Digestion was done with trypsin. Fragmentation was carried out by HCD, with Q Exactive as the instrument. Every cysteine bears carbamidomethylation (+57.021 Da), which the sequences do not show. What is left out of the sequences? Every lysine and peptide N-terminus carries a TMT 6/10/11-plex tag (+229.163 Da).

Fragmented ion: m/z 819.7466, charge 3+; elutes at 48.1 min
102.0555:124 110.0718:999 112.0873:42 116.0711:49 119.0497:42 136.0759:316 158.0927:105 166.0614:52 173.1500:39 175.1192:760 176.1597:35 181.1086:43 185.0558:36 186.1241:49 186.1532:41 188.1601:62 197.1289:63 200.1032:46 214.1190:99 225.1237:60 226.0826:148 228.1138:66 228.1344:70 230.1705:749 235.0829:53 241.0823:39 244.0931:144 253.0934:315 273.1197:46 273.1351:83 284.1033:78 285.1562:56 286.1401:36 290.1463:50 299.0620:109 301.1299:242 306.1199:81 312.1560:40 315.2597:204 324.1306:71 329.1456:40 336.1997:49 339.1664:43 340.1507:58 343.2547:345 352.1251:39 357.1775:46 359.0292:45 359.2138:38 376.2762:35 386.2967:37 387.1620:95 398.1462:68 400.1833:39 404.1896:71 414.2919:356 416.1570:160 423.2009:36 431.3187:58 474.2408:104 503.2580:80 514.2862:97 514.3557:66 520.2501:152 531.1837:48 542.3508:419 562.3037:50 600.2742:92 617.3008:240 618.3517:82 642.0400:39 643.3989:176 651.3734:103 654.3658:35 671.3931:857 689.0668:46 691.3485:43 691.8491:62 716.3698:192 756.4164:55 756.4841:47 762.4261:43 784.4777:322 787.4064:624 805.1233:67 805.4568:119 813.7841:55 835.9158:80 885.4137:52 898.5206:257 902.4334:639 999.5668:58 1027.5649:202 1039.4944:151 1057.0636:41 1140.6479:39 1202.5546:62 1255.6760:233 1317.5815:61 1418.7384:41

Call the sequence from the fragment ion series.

With m/z 819.7466 and charge 3+, the precursor has a neutral mass of 2456.218 Da.

y ions in order from the C-terminus, measured from water plus a proton (19.018):
y1 175.1192: +156.1014 = R
y2 290.1463: +115.0271 = D
y3 404.1896: +114.0433 = N
y4 503.2580: +99.0684 = V
y5 617.3008: +114.0428 = N
y6 716.3698: +99.0690 = V
y7 787.4064: +71.0366 = A
y8 902.4334: +115.0270 = D
y9 1039.4944: +137.0610 = H
y10 1202.5546: +163.0602 = Y
y11 1317.5815: +115.0269 = D
The whole peptide (MH+) lies 1139.64 above the last y ion, matching a gap, left open

The b ions, taken from the N-terminus, build up from a proton (1.007):
b1 343.2547: +342.2474 = L/I with the terminal +229.16
b2 414.2919: +71.0372 = A
b3 542.3508: +128.0589 = Q
b4 671.3931: +129.0423 = E
b5 784.4777: +113.0846 = L/I
b6 898.5206: +114.0429 = N
b7 1027.5649: +129.0443 = E
b8 1140.6479: +113.0830 = L/I
b9 1255.6760: +115.0281 = D
b10 1418.7384: +163.0624 = Y

Assigned peptide IAQELNELDYHDAVNVNDR, theoretical mass 2456.213 Da. Caveat: nothing in these steps tells L from I.

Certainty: 0.99
Assignments:
mz,ion
102.06,immonium E
110.07,immonium H
112.09,immonium R-NH3
136.08,immonium Y
158.09,y1-NH3
175.12,y1
186.12,VN-CO internal
200.10,AQ internal
214.12,VN internal
226.08,NE-H2O internal
228.13,LN internal
230.17,intact tag
244.09,NE internal
253.09,HD internal
273.12,y2-NH3
273.14,YH-CO internal
285.16,AVN internal
286.14,DAV internal
290.15,y2
301.13,YH internal
315.26,a1
324.13,HDA internal
329.15,AQE internal
339.17,ELN-H2O internal
343.25,b1
357.18,ELN internal
386.30,a2
387.16,y3-NH3
400.18,DAVN internal
404.19,y3
414.29,b2
416.16,DYH internal
423.20,HDAV internal
503.26,y4
514.36,a3
520.25,y9^2
531.18,DYHD internal
542.35,b3
600.27,y5-NH3
617.30,y5
643.40,a4
654.37,b4-NH3
671.39,b4
716.37,y6
756.48,a5
784.48,b5
787.41,y7
835.92,b12^2
885.41,y8-NH3
898.52,b6
902.43,y8
999.57,a7
1027.56,b7
1039.49,y9
1140.65,b8
1202.55,y10
1255.68,b9
1317.58,y11
1418.74,b10